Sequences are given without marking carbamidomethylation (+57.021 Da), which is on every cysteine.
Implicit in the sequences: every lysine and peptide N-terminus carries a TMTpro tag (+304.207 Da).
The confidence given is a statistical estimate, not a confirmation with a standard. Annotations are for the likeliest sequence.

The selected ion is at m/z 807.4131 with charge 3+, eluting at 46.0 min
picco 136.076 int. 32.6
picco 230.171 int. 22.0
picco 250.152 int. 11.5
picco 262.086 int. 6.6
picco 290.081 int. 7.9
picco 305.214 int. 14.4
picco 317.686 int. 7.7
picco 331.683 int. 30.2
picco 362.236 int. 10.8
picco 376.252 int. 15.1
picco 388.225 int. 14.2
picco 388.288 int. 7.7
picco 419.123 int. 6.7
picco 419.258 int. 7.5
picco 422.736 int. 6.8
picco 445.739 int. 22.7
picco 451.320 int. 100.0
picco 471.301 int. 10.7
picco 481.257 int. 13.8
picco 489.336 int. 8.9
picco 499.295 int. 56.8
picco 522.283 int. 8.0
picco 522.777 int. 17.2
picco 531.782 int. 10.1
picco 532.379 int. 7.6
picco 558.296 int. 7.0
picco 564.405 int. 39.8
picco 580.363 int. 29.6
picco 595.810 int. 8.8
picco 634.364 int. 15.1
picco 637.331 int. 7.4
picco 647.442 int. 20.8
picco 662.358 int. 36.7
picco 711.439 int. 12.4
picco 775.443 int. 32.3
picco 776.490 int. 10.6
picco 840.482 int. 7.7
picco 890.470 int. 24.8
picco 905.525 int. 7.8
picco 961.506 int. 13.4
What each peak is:
y1	451.320
y2	564.405
y3	711.439
y4	840.482
b1	362.236
b2	499.295
b2++	250.152
b3	662.358
b3++	331.683
b4	775.443
b4++	388.225
b5	890.470
b5++	445.739
b6	961.506
b6++	481.257
b7++	531.782
b9++	595.810
y3-CH4SO	647.442
y4-CH4SO	776.490
y5-CH4SO	905.525
b7-H2O++	522.777
b8-H2O++	558.296
b10-H2O++	637.331
a2	471.301
a3	634.364
int TC	262.086
int CE	290.081
int CEE	419.123
imm Y	136.076
cleaved tag	305.214
Rank 1: GHYLN(+0.98)ATAGTCEEM(+15.99)IK, 50%; or GHYLN(+0.98)ATAGTCEEM(+15.99)LK, 50%
Mass alone cannot separate the I and L versions.
Neutral mass: 2419.217 Da

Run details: Material from Arabidopsis thaliana was analysed. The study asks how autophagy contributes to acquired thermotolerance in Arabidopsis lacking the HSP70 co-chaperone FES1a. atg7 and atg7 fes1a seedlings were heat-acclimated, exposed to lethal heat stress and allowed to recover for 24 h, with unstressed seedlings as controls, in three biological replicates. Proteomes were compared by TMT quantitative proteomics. Recorded for this sample: material: seedlings; medium: MS solid medium. The proteins underwent trypsin digestion. Instrument and fragmentation method: Q Exactive HF, HCD.